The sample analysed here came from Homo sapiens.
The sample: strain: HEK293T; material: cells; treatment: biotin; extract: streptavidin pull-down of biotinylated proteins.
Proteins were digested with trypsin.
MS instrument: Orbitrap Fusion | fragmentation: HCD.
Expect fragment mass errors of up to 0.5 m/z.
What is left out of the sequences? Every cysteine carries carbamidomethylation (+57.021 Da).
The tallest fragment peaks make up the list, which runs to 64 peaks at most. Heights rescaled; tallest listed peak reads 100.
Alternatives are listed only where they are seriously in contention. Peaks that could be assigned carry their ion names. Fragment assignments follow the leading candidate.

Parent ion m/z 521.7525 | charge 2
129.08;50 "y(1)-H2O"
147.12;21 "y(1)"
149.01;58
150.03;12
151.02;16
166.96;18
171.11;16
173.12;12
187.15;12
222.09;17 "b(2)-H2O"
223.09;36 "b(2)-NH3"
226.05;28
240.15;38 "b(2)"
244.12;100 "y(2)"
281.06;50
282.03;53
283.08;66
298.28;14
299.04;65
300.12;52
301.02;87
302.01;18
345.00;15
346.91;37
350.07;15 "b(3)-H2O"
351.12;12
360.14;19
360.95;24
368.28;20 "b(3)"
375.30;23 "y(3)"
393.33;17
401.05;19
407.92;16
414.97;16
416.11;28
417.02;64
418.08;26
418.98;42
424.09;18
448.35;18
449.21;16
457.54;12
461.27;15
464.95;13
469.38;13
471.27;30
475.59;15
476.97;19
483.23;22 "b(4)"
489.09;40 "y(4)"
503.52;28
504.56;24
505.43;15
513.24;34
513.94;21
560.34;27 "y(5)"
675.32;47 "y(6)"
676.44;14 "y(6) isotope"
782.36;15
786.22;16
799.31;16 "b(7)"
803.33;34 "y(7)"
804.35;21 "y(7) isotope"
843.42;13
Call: (pyro)-QKQDANMPK (prob. 99%)
Modified residues: cyclisation to pyroglutamate on the N-terminus
Chemical formula: C43H71N13O15S
Calculated monoisotopic mass: 1041.4913 Da
Error: -0.8 ppm
Bonds covered: 7 of 8
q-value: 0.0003
Observed mass: 1041.490 Da